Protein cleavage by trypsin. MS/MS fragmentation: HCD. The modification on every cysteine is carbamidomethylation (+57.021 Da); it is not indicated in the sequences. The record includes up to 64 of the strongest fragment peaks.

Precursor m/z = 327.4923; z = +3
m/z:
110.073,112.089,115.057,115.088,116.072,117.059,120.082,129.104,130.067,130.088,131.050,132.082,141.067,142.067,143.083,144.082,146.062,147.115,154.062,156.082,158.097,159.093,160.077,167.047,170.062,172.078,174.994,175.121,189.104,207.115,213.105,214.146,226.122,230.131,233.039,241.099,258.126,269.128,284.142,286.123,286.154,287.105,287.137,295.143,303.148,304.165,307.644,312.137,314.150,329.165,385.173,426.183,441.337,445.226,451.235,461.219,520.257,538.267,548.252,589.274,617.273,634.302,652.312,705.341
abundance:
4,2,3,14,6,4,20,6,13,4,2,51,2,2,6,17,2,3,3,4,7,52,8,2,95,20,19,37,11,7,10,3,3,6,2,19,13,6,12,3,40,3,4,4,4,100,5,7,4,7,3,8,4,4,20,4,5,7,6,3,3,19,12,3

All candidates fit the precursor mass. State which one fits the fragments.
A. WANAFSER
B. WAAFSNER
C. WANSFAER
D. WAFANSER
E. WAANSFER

E, namely WAANSFER. Counting the matched b and y ions gives 4 for A, 5 for B, 3 for C, 3 for D and 8 for E.

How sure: secure, 99%
What each peak is:
175.12 → y(1)
304.17 → y(2)
451.24 → y(3)
226.12 → y(3)++
538.27 → y(4)
652.31 → y(5)
258.13 → b(2)
329.17 → b(3)
286.15 → y(2)-H2O
287.14 → y(2)-NH3
520.26 → y(4)-H2O
634.30 → y(5)-H2O
705.34 → y(6)-H2O
426.18 → b(4)-NH3
230.13 → a(2)
115.09 → int. AA-CO
143.08 → int. AA
112.09 → imm R-NH3
120.08 → imm F
159.09 → imm W